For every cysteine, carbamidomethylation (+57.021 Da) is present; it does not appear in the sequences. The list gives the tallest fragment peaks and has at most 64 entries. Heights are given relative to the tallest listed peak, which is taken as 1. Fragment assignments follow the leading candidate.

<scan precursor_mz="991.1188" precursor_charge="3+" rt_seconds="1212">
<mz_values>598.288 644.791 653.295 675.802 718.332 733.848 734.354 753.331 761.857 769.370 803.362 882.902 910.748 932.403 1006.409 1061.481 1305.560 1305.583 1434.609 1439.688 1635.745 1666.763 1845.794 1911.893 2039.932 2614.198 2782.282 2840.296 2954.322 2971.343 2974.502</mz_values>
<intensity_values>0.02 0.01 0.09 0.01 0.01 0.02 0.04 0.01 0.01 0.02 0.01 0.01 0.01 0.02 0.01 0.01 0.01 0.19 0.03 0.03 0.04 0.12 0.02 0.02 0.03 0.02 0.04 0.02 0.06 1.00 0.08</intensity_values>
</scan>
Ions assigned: 2971.343 = p; 1305.583 = y12; 1666.763 = b15; 653.295 = y12^2; 2782.282 = b25; 1434.609 = y13; 2039.932 = b18; 2840.296 = y26-H2O; 598.288 = y6; 2614.198 = y24; 769.370 = b14^2; 733.848 = b13^2; 675.802 = b12-NH3^2; 753.331 = y14^2; 644.791 = y12-NH3^2; 1006.409 = b9; 1061.481 = y10
Potential peptides: {"IEDPNDANHLTFVAEPFENGYGHTLGN": "90%"}
Molecular formula: C131H187N35O45
Theoretical neutral mass: 2970.3420 Da
Error: -2.5 ppm
Cleavages seen: 9 of 26
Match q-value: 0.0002
Source protein: DNA-directed RNA polymerase subunit alpha (rpoA, B2UL53)
Protein's organism: Akkermansia muciniphila
Neutral mass: 2970.335 Da
Cleavage: one end was not made by the enzyme

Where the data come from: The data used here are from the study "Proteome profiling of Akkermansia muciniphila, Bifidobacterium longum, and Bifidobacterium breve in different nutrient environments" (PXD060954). The sample derives from Akkermansia muciniphila ATCC BAA-835. Sample conditions: strain: ATCC BAA-835; treatment: monoculture; medium: BHI base medium; material: cell pellet; time: 24 h. The peptides come from proteins digested with trypsin. Run on timsTOF Pro.